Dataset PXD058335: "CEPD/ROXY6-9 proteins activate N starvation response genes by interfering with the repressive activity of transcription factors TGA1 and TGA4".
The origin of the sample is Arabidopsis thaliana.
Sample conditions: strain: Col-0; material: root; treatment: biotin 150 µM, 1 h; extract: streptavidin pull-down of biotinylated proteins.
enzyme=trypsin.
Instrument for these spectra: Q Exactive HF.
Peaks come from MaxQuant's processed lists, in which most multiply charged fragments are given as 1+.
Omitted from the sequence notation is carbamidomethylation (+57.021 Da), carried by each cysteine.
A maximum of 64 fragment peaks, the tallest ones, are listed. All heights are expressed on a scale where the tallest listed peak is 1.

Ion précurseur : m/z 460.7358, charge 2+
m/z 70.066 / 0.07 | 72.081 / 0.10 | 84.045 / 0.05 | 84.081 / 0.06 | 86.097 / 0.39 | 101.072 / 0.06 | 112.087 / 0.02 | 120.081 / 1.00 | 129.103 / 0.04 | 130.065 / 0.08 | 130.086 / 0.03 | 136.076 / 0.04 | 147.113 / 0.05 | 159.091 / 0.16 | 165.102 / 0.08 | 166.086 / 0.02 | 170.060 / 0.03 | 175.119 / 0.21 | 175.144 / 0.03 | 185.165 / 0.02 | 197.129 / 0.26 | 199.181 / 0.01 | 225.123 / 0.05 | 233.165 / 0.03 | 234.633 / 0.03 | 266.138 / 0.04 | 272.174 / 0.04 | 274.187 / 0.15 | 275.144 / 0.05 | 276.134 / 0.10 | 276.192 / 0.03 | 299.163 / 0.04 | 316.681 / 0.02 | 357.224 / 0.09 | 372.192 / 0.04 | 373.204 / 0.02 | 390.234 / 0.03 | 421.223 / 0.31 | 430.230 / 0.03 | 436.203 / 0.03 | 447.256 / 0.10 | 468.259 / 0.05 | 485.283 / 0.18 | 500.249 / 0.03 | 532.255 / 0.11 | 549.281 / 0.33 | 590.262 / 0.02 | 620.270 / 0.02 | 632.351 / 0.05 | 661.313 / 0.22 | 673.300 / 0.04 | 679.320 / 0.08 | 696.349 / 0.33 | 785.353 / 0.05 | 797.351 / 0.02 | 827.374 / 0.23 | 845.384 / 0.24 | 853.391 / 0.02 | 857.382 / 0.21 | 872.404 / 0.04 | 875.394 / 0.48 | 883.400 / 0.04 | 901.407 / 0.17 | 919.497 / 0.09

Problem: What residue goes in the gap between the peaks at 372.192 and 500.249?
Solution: The spacing of 128.057 matches glutamine (Q), whose residue mass is 128.059.

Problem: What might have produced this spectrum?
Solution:
1) [Gln->pyro-Glu]-QLFQM[Oxidation]VR, probability 99%

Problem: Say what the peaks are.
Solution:
- imm V, 72.081
- a1+, 84.045
- imm L/I, 86.097
- imm Q, 101.072
- imm R-NH3, 112.087
- imm F, 120.081
- y1+, 175.119
- a2+, 197.129
- b2+, 225.123
- y2+, 274.187
- y4++, 275.144
- int FQ, 276.134
- y3-CH4SO+, 357.224
- b3+, 372.192
- y3+, 421.223
- y4-CH4SO+, 485.283
- b4+, 500.249
- y4-NH3+, 532.255
- y4+, 549.281
- y5-CH4SO+, 632.351
- y5-NH3+, 679.320
- y5+, 696.349

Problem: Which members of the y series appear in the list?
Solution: y1, y2, y3, y4 and y5.